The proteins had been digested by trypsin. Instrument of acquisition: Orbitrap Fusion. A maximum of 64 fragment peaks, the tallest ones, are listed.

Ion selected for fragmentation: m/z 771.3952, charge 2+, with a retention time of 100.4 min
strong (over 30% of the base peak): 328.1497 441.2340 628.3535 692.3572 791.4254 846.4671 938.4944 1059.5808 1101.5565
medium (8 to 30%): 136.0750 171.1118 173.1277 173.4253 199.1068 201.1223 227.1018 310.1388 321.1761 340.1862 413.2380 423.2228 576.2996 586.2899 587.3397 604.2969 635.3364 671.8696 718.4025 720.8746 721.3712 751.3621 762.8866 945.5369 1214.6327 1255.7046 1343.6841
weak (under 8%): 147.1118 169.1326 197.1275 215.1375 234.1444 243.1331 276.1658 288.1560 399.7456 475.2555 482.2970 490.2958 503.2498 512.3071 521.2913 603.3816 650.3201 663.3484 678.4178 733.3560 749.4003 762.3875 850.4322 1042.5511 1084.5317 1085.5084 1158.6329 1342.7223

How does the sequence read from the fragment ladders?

Given a precursor m/z of 771.3952 and a charge of 2+, the neutral mass equals 1540.776 Da.

y ladder, read from the C-terminal end, beginning with water plus a proton (19.018):
y1 147.1118: +128.0940 = K
y2 234.1444: +87.0326 = S
y3 321.1761: +87.0317 = S
y5 521.2913: +200.1152 = perhaps L/I + S, or T + V (order unknown)
y6 635.3364: +114.0451 = N
y7 692.3572: +57.0208 = G
y8 791.4254: +99.0682 = V
y9 938.4944: +147.0690 = F
y10 1101.5565: +163.0621 = Y
y11 1214.6327: +113.0762 = L/I
y12 1343.6841: +129.0514 = E
Last y ion to MH+: 198.10 = perhaps P + T (order unknown)

Series: b; read from: N-terminus; start: a proton (1.007):
b2 199.1068: +198.0995 = perhaps P + T (order unknown)
b3 328.1497: +129.0429 = E
b4 441.2340: +113.0843 = L/I
b5 604.2969: +163.0629 = Y
b6 751.3621: +147.0652 = F
b7 850.4322: +99.0701 = V

Putting the steps together: [198.0995 Da]ELYFVGN[200.1152 Da]SSK. This is not a full sequence. L stands for leucine or isoleucine, which have the same mass.

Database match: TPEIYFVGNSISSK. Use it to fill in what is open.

198.0995 Da is TP, whose residues add up to 198.100.
200.1152 Da is SI, whose residues add up to 200.116.
The whole peptide comes to 1540.777 Da, against 1540.776 measured.

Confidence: very high
Annotated peaks:
147.11 y1 +K
234.14 y2 +S
321.18 y3 +S
521.29 y5 +SI
635.34 y6 +N
692.36 y7 +G
791.43 y8 +V
938.49 y9 +F
1101.56 y10 +Y
1214.63 y11 +I
1343.68 y12 +E
720.87 y13^2 +P
199.11 b2 +TP
328.15 b3 +E
441.23 b4 +I
604.30 b5 +Y
751.36 b6 +F
850.43 b7 +V
1084.53 y10-NH3
310.14 b3-H2O
423.22 b4-H2O
586.29 b5-H2O
733.36 b6-H2O
171.11 a2
413.24 a4
576.30 a5
762.39 prec-H2O^2
762.89 prec-NH3^2
173.13 int(SI-CO)
201.12 int(SI)
215.14 int(EI-CO)
227.10 int(PE)
243.13 int(EI)
288.16 int(SIS)
340.19 int(PEI)
503.25 int(PEIY)
650.32 int(PEIYF)
136.08 Y immonium
721.37 y13^2 M+1